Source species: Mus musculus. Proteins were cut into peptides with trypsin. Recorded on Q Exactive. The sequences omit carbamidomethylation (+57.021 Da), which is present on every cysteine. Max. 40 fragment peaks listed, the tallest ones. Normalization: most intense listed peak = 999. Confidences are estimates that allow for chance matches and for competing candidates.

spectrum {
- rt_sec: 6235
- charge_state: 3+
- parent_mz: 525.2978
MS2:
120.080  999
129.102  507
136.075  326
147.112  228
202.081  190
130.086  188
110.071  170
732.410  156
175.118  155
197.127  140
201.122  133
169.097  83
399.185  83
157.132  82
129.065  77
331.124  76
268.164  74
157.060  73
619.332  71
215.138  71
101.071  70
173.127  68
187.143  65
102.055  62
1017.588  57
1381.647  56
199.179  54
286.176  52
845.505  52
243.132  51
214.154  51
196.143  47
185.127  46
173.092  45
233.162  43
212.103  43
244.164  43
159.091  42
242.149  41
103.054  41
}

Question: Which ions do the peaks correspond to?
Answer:
m/z 101.071: immonium Q
m/z 102.055: immonium E
m/z 129.102: y1-H2O
m/z 130.086: y1-NH3
m/z 147.112: y1
m/z 202.081: b2
m/z 268.164: internal LTA-H2O
m/z 286.176: internal LTA
m/z 331.124: b3
m/z 619.332: y5
m/z 732.410: y6
m/z 845.505: y7
m/z 1017.588: y9

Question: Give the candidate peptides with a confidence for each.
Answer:
* SNEILTAIIQGMRK (99%)

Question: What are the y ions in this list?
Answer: y1, y5, y6, y7 and y9.

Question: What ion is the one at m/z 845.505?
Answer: m/z 845.505 is due to y7, that is, the last 7 residues (IIQGMRK), charge 1+.

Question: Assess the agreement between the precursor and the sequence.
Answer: Taking 525.2959 as the calculated m/z, the error equals +3.7 ppm.